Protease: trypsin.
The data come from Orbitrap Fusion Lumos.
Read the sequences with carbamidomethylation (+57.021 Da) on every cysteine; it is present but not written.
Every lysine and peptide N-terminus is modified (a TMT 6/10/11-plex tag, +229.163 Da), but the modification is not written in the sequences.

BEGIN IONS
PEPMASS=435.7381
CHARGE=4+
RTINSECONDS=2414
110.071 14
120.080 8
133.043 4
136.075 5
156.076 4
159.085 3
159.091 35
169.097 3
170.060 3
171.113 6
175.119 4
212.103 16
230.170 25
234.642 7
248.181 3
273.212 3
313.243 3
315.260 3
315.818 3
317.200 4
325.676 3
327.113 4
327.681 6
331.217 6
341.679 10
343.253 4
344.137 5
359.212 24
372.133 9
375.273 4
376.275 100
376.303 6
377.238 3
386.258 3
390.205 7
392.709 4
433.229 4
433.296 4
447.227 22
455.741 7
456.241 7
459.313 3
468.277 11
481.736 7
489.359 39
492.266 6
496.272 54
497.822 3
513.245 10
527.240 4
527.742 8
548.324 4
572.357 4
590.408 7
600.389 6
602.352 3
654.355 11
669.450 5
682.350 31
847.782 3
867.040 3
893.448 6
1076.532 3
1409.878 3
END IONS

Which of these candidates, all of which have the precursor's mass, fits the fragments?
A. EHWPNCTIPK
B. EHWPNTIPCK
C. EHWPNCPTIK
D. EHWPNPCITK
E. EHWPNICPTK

EHWPNCPTIK, choice C.

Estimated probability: 99%
Marked peaks:
110.071,H immonium
133.043,C(cam) immonium
159.091,W immonium
212.103,int(PN)
230.170,intact tag
331.217,a1
341.679,b3^2+
359.212,b1
372.133,int(PNC)
376.275,y1
390.205,b4^2+
447.227,b5^2+
468.277,a2
489.359,y2
496.272,b2
527.240,b6^2+
590.408,y3
654.355,a3
669.450,y4-H2O
682.350,b3
893.448,b5